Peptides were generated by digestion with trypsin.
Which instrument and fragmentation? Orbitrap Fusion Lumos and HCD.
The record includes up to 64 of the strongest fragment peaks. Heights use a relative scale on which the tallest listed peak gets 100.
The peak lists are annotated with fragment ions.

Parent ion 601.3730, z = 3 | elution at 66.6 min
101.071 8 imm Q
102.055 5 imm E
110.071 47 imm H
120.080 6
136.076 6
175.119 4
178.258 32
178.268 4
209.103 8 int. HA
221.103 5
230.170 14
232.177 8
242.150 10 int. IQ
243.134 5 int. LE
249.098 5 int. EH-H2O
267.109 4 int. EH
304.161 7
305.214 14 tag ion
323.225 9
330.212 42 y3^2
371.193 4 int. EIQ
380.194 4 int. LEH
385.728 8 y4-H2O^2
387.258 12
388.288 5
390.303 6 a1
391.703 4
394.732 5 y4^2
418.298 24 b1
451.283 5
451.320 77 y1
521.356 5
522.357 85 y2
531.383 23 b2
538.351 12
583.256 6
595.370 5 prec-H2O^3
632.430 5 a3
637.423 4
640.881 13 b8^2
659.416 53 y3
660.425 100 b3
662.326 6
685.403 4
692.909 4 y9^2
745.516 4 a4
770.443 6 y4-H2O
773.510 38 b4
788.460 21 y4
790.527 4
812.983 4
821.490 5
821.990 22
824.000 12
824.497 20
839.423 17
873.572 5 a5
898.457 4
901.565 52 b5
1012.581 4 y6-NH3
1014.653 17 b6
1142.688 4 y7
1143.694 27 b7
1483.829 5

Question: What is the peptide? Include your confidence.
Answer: (+304.21)-LLEIQLEHAK(+304.21), high, 99%

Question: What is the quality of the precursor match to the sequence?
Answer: m/z (calc) = 601.3726; error = +0.7 ppm.